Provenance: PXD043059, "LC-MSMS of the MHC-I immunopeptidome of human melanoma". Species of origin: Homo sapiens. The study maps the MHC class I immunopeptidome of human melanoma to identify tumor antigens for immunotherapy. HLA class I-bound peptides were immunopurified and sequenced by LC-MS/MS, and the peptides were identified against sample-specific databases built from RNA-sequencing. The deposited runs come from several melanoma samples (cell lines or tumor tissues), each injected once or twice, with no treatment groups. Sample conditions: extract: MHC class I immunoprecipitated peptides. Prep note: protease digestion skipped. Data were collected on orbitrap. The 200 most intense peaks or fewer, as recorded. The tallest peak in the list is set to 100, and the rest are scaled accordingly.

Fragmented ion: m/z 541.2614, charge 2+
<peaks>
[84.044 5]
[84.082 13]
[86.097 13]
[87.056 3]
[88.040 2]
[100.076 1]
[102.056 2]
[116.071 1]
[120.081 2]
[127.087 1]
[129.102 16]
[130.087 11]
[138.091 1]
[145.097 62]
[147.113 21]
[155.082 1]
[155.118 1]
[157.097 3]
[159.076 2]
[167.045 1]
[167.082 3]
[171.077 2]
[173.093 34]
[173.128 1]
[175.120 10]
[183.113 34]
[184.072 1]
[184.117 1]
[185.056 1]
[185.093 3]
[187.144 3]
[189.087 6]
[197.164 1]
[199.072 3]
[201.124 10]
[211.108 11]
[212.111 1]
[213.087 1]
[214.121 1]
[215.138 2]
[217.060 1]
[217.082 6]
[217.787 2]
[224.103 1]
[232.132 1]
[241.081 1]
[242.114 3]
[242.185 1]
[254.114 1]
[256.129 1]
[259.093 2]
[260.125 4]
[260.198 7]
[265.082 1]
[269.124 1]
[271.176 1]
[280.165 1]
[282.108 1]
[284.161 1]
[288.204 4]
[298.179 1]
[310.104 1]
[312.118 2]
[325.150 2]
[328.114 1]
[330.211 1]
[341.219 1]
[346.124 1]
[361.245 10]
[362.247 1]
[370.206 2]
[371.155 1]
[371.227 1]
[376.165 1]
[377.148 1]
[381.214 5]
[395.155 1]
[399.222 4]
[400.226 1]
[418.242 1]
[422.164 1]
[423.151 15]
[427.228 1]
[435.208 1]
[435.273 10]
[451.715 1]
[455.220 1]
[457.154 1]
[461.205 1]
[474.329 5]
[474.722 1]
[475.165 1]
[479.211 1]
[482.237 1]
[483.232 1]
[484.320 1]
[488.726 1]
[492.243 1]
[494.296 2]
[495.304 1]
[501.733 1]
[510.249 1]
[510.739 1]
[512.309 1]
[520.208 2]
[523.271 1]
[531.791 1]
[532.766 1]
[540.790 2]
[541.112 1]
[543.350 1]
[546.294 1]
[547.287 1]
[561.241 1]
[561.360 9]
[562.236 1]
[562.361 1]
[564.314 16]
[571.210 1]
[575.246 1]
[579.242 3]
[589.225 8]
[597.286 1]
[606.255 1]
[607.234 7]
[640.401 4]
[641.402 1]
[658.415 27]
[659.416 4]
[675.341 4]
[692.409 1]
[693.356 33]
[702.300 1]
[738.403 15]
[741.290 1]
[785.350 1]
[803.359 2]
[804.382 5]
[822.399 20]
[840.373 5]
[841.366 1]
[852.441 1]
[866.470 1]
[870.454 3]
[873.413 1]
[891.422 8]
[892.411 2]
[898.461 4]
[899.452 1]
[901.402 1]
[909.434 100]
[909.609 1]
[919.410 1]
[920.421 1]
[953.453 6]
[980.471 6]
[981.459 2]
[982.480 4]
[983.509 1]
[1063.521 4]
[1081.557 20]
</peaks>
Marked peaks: immonium E-H2O = 84.04; immonium L/I = 86.10; immonium E = 102.06; immonium F = 120.08; a(2) = 145.10; b(2)-H2O = 155.08; internal AS = 159.08; b(2) = 173.09; y(1) = 175.12; internal SE-CO = 189.09; internal SE-H2O = 199.07; internal SE = 217.08; a(3) = 232.13; internal EE-H2O = 241.08; b(3)-H2O = 242.11; internal EE = 259.09; b(3) = 260.13; y(2)-NH3 = 271.18; y(2) = 288.20; internal SEE-H2O = 328.11; internal SEE = 346.12; b(4)-H2O = 371.16; y(3)-NH3 = 418.24; y(3) = 435.27; y(7) 2+ = 455.22; internal SEEE = 475.17; y(4)-NH3 = 547.29; y(4) = 564.31; y(5) = 693.36; y(6) = 822.40; y(7)-H2O = 891.42; y(7)-NH3 = 892.41; y(7) = 909.43; y(8) = 980.47
Putative peptide: TASEEEFLR
Match confidence: high, 99%
Mods: none
Molecular formula: C46H72N12O18
Calculated mass: 1080.5088 Da
Mass error: -0.5 ppm
Matched intensity: 48%
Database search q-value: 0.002
Precursor neutral mass: 1080.508 Da
Order taken from the database: none